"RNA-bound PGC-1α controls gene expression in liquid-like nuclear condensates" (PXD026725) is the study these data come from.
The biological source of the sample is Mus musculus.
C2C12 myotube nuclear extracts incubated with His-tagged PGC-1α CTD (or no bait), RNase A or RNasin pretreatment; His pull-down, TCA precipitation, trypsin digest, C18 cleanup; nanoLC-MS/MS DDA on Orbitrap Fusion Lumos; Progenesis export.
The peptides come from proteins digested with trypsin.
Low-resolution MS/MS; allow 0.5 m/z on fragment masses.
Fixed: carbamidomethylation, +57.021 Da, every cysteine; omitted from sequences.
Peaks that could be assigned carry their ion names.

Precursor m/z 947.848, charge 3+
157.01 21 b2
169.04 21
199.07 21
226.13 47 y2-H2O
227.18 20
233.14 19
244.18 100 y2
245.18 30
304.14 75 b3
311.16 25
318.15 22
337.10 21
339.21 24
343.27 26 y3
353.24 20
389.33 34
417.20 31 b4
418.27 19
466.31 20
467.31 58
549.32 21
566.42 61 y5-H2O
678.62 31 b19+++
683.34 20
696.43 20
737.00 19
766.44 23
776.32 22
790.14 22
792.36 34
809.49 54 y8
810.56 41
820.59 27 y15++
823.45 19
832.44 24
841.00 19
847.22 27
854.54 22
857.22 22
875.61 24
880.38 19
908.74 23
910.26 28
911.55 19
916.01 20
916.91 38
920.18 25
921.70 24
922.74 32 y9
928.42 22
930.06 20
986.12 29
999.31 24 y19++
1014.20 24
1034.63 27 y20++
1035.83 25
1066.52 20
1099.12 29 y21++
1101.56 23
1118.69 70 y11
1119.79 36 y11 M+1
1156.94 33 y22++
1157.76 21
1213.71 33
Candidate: VGM[+15.9949]LLDEASGVNKHQQPVLPAGLQVPK (confidence 99%)
Protein match: Exosome complex component 10 (Exosc10, P56960); Residues: 124-150; Organism: Mus musculus; Measured neutral mass: 2840.522 Da